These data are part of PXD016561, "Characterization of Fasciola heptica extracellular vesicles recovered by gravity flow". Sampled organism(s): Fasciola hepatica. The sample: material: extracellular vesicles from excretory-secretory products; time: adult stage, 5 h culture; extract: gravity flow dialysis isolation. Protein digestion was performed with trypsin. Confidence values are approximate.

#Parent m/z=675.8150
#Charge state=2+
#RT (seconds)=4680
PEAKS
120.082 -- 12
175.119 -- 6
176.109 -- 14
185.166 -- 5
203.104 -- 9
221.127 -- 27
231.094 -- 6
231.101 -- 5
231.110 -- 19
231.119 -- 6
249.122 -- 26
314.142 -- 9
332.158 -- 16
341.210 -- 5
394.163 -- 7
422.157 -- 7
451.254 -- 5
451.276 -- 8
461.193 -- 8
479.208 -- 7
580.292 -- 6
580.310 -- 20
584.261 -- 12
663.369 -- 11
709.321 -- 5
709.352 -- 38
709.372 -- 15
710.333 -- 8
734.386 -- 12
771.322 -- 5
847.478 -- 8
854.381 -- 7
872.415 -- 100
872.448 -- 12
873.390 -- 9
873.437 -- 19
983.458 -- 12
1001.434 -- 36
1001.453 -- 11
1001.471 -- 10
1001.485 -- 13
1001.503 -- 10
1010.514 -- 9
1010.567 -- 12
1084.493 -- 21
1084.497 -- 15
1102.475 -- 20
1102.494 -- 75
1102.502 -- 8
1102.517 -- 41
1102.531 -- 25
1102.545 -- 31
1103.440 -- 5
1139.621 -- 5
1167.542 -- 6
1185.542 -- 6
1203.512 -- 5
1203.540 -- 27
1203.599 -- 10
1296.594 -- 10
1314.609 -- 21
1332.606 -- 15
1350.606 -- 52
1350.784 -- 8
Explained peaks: 175.119: y1; 580.310: y4; 709.352: y5; 872.415: y6; 1001.453: y7; 1102.502: y8; 1203.540: y9; 249.122: b2; 479.208: b4; 771.322: b6; 983.458: y7-H2O; 1084.493: y8-H2O; 1185.542: y9-H2O; 231.110: b2-H2O; 332.158: b3-H2O; 221.127: a2; 394.163: internal TEY; 422.157: internal EYE; 120.082: imm F
First choice: FTTEYEEYIR - secure
Molecular formula: C62H87N13O21
Monoisotopic mass: 1349.6139 Da
Bonds covered: 7 of 9
Organism: Fasciola hepatica
Observed mass: 1349.615 Da
Residues the ladder does not order: E7-I9